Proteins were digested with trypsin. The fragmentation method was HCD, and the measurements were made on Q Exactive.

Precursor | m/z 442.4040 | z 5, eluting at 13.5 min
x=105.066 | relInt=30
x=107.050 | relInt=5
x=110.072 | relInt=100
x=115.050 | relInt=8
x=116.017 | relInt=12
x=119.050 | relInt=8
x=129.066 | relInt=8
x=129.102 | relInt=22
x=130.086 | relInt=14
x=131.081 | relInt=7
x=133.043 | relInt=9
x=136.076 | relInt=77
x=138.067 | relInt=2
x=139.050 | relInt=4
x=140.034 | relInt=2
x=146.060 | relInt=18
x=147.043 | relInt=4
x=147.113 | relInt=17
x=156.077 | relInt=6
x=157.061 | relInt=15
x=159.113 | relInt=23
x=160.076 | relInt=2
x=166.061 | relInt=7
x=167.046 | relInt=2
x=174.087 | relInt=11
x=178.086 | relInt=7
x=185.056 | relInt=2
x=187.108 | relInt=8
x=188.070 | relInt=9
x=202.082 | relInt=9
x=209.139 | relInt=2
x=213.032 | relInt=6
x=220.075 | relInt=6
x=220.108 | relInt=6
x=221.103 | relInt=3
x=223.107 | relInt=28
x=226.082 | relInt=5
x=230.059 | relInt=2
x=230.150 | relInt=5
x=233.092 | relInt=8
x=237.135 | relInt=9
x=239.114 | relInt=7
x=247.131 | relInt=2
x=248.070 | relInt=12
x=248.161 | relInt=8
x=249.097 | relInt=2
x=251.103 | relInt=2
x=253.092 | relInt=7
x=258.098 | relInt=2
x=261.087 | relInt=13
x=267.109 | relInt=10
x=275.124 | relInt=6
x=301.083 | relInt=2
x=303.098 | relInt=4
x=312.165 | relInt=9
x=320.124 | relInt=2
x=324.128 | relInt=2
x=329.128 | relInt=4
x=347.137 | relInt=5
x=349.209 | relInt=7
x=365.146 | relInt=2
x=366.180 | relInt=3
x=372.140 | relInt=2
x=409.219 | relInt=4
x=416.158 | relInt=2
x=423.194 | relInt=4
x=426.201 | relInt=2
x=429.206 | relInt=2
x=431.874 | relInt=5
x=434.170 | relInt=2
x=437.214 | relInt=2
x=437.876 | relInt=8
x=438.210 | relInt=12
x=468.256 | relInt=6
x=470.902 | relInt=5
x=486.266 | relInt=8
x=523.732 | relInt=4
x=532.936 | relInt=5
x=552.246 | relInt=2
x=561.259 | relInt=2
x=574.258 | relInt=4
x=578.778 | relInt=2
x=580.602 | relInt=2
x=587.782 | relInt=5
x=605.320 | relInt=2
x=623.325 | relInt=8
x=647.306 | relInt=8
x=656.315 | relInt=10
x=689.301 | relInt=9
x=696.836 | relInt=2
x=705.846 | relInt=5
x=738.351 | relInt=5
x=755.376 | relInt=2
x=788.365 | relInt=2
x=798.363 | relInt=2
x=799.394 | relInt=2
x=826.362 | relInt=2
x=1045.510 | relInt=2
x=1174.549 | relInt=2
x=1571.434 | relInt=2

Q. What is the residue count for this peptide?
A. 19 residues.

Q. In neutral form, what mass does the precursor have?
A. In daltons, 2206.984, from (m/z − 1.00728) × 5.

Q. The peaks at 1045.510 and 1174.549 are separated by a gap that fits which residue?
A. Measured gap 129.039 versus residue mass 129.043: a match to glutamate (E).

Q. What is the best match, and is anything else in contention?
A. NSYSC[Carbamidomethyl]SVVHEGLHN[Deamidated]HHTTK (confident, 99%)

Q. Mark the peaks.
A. y1 (147.113), y2 (248.161), y3 (349.209), y4 (486.266), y5 (623.325), y5^2 (312.165), y6 (738.351), y7^2 (438.210), y9 (1045.510), y10 (1174.549), y10^2 (587.782), y11^2 (656.315), y11^3 (437.876), y12^2 (705.846), y12^3 (470.902), y13^2 (755.376), y14^3 (532.936), b2 (202.082), b3 (365.146), y1-H2O (129.102), y1-NH3 (130.086), y2-H2O (230.150), y4-H2O (468.256), y5-H2O (605.320), y7-H2O^2 (429.206), y10-H2O^2 (578.778), y11-H2O^2 (647.306), y12-H2O^2 (696.836), b2-NH3 (185.056), b3-H2O (347.137), b4-H2O (434.170), a2 (174.087), internal SV-CO (159.113), internal SV (187.108), internal VH-CO (209.139), internal SC[Carbamidomethyl]-CO (220.075), internal HT-H2O (221.103), internal SY-CO (223.107), internal SC[Carbamidomethyl]-H2O (230.059), internal SY-H2O (233.092), internal VH (237.135), internal HT (239.114), internal HH-CO (247.131), internal SC[Carbamidomethyl] (248.070), internal HE-H2O (249.097), internal SY (251.103), internal HN[Deamidated] (253.092), internal HE (267.109), internal HH (275.124), internal HEG (324.128), internal VHE (366.180), internal HEGL (437.214), Imm-H (110.072), Imm-C(cam) (133.043), Imm-Y (136.076)

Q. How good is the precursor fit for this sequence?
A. Expected m/z 442.4036; deviation +1.0 ppm.

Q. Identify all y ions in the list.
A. y1, y2, y3, y4, y5, y6, y7, y9, y10, y11, y12, y13 and y14.